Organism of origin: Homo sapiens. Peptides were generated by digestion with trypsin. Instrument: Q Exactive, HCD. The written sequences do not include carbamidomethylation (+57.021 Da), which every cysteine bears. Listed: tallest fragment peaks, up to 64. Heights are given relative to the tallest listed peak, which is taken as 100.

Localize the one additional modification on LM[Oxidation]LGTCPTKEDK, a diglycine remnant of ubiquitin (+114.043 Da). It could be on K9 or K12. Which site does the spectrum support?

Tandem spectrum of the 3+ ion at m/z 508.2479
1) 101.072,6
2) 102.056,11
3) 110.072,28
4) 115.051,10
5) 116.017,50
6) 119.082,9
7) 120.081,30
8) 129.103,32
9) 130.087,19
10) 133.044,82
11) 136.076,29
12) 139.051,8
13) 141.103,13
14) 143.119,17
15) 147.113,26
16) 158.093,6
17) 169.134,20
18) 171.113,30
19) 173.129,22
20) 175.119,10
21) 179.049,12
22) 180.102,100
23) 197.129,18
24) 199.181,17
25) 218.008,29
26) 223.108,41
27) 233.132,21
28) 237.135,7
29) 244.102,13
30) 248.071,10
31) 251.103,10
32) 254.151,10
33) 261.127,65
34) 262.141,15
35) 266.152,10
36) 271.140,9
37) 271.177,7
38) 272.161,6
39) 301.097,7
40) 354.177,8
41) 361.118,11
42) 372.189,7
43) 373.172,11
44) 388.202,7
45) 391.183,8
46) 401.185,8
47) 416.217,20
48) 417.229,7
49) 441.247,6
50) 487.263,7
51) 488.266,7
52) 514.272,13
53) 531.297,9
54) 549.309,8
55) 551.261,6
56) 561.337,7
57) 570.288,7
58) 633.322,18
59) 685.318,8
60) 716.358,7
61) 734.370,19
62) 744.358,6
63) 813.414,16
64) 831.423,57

Site = K9; peptide = LM[Oxidation]LGTCPTK[GG]EDK. Judged by y1 at 147.113, y2 at 262.141 and y3 at 391.183, the fit is to K9 and not to K12.

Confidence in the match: 99%
Explained peaks:
ion	m/z
y1	147.113
y2	262.141
y3	391.183
y4	633.322
y5	734.370
y6	831.423
y6++	416.217
b2	261.127
y1-H2O	129.103
y1-NH3	130.087
y3-H2O	373.172
y5-H2O	716.358
y6-H2O	813.414
b2-CH4SO	197.129
b5-H2O	514.272
a2	233.132
int. LGT-H2O	254.151
int. LGT	272.161
int. PTK[GG]	441.247
int. PTK[GG]E	570.288
int. PTK[GG]ED	685.318
imm(E)	102.056
imm(C(cam))	133.044